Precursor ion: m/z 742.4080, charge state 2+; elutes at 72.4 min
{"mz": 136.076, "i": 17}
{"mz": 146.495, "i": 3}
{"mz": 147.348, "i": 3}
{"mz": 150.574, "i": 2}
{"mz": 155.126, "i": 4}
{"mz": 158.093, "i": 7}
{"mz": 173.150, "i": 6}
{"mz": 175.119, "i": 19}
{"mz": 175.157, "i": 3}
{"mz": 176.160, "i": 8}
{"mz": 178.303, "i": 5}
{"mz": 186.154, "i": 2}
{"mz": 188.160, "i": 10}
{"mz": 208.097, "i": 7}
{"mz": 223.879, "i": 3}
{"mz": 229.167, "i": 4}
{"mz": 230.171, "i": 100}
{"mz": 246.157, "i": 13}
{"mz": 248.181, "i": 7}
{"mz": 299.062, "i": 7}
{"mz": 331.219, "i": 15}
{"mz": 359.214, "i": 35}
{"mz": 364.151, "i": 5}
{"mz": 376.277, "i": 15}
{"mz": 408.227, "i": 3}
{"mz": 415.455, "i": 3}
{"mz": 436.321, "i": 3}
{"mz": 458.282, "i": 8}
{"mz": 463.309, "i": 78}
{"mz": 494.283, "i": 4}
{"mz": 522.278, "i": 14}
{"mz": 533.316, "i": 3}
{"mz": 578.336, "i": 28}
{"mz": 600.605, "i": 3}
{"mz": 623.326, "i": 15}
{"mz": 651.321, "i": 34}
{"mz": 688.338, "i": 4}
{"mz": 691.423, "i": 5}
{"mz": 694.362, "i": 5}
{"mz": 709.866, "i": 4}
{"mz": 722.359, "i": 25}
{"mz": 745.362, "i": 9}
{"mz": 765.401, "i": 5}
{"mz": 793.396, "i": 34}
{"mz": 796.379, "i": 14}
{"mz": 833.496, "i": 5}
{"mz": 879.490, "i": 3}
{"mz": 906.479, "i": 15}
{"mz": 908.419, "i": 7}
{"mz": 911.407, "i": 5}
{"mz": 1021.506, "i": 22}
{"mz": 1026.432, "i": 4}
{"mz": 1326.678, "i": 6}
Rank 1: [TMT6plex]-EYEAALN[Deamidated]SK[TMT6plex]
Confidence: secure, 99%
Modified residues: a TMT 6/10/11-plex tag on the N-terminus, deamidation on N7 and a TMT 6/10/11-plex tag on K9 | Molecular formula: C60[13C]8H108N12[15N]2O22 | Share of listed intensity explained: 71% | Source protein: Lamin-B1 (Lmnb1, P14733) | Residues: 138-146
Annotated peaks: 136.076 is Y immonium, 230.171 is intact tag, 331.219 is a(1), 359.214 is b(1), 364.151 is int YEA, 376.277 is y(1), 463.309 is y(2), 494.283 is a(2), 522.278 is b(2), 578.336 is y(3), 623.326 is a(3), 651.321 is b(3), 691.423 is y(4), 694.362 is a(4), 722.359 is b(4), 765.401 is a(5), 793.396 is b(5), 833.496 is y(6), 906.479 is b(6), 1021.506 is b(7)

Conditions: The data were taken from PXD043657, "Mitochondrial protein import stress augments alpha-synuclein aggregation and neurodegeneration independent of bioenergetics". Organism: Mus musculus. Digestion: trypsin. Instrument | Orbitrap Fusion Lumos.